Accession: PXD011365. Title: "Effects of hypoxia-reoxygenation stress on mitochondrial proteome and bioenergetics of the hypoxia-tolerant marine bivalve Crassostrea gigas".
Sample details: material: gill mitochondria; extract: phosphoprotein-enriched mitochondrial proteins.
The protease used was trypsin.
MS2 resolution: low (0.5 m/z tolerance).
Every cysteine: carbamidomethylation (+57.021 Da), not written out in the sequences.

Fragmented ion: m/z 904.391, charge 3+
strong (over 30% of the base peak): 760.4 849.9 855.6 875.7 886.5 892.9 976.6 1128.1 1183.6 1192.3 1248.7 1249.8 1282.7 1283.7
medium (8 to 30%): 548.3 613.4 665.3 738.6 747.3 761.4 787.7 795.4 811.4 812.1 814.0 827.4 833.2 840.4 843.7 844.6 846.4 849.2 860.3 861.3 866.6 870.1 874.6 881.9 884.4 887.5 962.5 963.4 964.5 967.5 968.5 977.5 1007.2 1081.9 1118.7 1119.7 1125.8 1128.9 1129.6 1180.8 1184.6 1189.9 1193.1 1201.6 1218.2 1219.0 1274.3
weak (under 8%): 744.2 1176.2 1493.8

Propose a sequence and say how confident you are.
NTLQNQNSGKDYEEQSDPNSKGEE, very high

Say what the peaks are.
760.4 -> y(7) | 962.5 -> y(9) | 814.0 -> y(14) 2+ | 1007.2 -> y(18) 2+ | 1128.1 -> y(20) 2+ | 1192.3 -> y(21) 2+ | 1248.7 -> y(22) 2+ | 811.4 -> b(14) 2+ | 875.7 -> b(15) 2+ | 976.6 -> b(17) 2+ | 1081.9 -> b(19) 2+ | 1125.8 -> b(20) 2+ | 1189.9 -> b(21) 2+ | 1218.2 -> b(22) 2+ | 1282.7 -> b(23) 2+ | 855.6 -> b(23) 3+ | 1201.6 -> y(11)-H2O | 1493.8 -> y(13)-H2O | 967.5 -> b(17)-H2O 2+ | 1180.8 -> b(21)-H2O 2+ | 747.3 -> b(13) 2+ or y(13)-H2O 2+ | 795.4 -> b(7)-H2O or y(21) 3+ | 866.6 -> b(15)-H2O 2+ or y(23) 3+ | 761.4 -> y(7) isotope | 963.4 -> y(9) isotope

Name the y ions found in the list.
y7, y9, y14, y18, y20, y21 and y22.

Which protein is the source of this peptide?
E3 ubiquitin-protein ligase MIB2 (CGI_10027065, K1R6M0), residues 333 to 356.

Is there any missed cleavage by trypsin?
Yes, 2: after K10 and K21.